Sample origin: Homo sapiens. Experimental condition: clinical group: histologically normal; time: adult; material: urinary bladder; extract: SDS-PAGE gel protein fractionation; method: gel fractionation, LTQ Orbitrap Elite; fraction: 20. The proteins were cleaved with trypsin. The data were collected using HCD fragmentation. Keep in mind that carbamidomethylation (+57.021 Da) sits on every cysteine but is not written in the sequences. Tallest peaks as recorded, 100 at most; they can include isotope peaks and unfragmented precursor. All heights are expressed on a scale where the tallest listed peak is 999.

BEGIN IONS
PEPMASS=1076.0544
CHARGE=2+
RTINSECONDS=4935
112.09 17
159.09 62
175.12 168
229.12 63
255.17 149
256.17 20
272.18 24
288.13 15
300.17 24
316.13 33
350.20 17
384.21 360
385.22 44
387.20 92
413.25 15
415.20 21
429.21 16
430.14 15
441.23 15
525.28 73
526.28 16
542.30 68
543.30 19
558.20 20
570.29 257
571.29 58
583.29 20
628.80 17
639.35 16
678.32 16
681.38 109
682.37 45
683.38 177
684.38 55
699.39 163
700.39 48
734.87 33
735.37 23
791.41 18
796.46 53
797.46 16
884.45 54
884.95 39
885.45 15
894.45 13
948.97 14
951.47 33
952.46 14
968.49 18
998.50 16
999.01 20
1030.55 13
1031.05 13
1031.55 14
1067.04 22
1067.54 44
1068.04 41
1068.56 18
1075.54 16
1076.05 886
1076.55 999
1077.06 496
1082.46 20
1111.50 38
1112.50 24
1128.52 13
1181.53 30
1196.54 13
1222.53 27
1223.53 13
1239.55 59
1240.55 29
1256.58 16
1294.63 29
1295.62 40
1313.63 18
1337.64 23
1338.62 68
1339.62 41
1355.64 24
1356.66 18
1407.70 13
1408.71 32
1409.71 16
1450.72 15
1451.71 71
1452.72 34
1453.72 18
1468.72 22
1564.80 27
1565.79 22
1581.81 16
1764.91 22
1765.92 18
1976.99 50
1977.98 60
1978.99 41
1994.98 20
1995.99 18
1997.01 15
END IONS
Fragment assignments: y1 at 175.12 | y3 at 387.20 | y6 at 699.39 | y9 at 968.49 | y10 at 1128.52 | y11 at 1256.58 | y11^2+ at 628.80 | y12 at 1355.64 | y12^2+ at 678.32 | y13 at 1468.72 | y13^2+ at 734.87 | y14 at 1581.81 | y14^2+ at 791.41 | y15^2+ at 884.45 | y16^2+ at 948.97 | y17^2+ at 998.50 | b2 at 255.17 | b3 at 384.21 | b4 at 570.29 | b5 at 683.38 | b6 at 796.46 | b15 at 1764.91 | b17 at 1976.99 | y5-NH3 at 583.29 | y6-H2O at 681.38 | y6-NH3 at 682.37 | y8-NH3 at 894.45 | y9-NH3 at 951.47 | y10-NH3 at 1111.50 | y11-NH3 at 1239.55 | y12-H2O at 1337.64 | y12-NH3 at 1338.62 | y13-H2O at 1450.72 | y13-NH3 at 1451.71 | y14-NH3 at 1564.80 | a4 at 542.30 | precursor-H2O^2+ at 1067.04 | precursor-NH3^2+ at 1067.54 | precursor^2+ at 1076.05 | VE internal at 229.12 | WI-CO internal at 272.18 | EW-CO internal at 288.13 | WI internal at 300.17 | EW internal at 316.13 | WII internal at 413.25 | VEW internal at 415.20 | EWI internal at 429.21 | CGPD internal at 430.14 | PDVGR internal at 525.28 | Imm-R-NH3 at 112.09 | Imm-W at 159.09 | b2 isotope at 256.17 | b3 isotope at 385.22 | PDVGR internal isotope at 526.28 | a4 isotope at 543.30 | b4 isotope at 571.29 | b5 isotope at 684.38 | y6 isotope at 700.39 | y13^2+ isotope at 735.37 | b6 isotope at 797.46 | y15^2+ isotope at 884.95 | y15^2+ 2nd isotope at 885.45 | y9-NH3 isotope at 952.46 | y17^2+ isotope at 999.01 | precursor-NH3^2+ isotope at 1068.04 | precursor^2+ isotope at 1076.55 | precursor^2+ 2nd isotope at 1077.06 | y10-NH3 isotope at 1112.50 | y11-NH3 isotope at 1240.55 | y12-NH3 isotope at 1339.62 | y12 isotope at 1356.66 | y13-NH3 isotope at 1452.72 | y13-NH3 2nd isotope at 1453.72 | b15 isotope at 1765.92 | b17 isotope at 1977.98 | b17 2nd isotope at 1978.99
Candidates, best first:
1. [Acetyl]-LVEWIIVQCGPDVGRPDR | firm, 99%
Modified residues: acetylation on the N-terminus; Molecular formula: C95H151N27O28S; Calculated mass: 2150.0943 Da; Mass error: -0.0 ppm; Share of listed intensity explained: 93%; Order not shown by the fragments: G10-D12, V13-R15, P16-D17